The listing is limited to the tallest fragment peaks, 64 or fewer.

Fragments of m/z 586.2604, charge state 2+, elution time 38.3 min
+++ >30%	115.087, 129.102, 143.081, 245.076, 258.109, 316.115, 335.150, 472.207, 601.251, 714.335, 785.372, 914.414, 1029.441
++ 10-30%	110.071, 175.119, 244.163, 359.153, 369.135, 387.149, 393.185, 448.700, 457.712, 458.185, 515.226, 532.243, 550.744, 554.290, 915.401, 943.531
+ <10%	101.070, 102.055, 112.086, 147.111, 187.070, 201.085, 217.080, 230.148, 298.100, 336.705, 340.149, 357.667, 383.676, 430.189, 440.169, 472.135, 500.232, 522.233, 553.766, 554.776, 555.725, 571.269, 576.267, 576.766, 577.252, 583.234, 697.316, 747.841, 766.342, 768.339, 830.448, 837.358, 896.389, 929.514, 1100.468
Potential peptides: {"AADEALEHC[Carbamidomethyl]R": "99%"}
PTMs: carbamidomethylation on C9 | Formula: C46H74N16O18S | Calculated monoisotopic mass: 1170.5088 Da | Mass error: -2.2 ppm | Explained intensity: 81% | Bonds covered: 9 of 9 | Cleavage: one end was not made by the enzyme | Stretches of unproven order: none
Ion assignments:
- 102.06: imm(E)
- 110.07: imm(H)
- 112.09: imm(R-17)
- 115.09: a2
- 143.08: b2
- 175.12: y1
- 187.07: int. AD
- 201.09: int. EA
- 217.08: int. DE-28
- 245.08: int. DE
- 258.11: b3
- 316.12: int. ADE
- 335.15: y2
- 357.67: y5(2+)
- 369.14: b4-18
- 387.15: b4
- 393.19: y6(2+)
- 430.19: a5
- 448.70: y7-18(2+)
- 457.71: y7(2+)
- 458.19: b5
- 472.21: y3
- 515.23: y8(2+)
- 550.74: y9(2+)
- 571.27: b6
- 577.25: p-18(2+)
- 583.23: y4-18
- 601.25: y4
- 697.32: y5-17
- 714.34: y5
- 768.34: y6-17
- 785.37: y6
- 914.41: y7
- 1029.44: y8
- 1100.47: y9

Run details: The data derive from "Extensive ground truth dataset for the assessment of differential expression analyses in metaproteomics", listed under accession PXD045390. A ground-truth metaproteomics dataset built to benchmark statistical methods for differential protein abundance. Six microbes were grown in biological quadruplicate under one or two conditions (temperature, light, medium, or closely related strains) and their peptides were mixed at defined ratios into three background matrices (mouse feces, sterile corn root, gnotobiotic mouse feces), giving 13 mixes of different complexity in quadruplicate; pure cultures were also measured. Enzymatic digestion was performed using trypsin. Spectra were recorded on Orbitrap Exploris 480 using HCD fragmentation.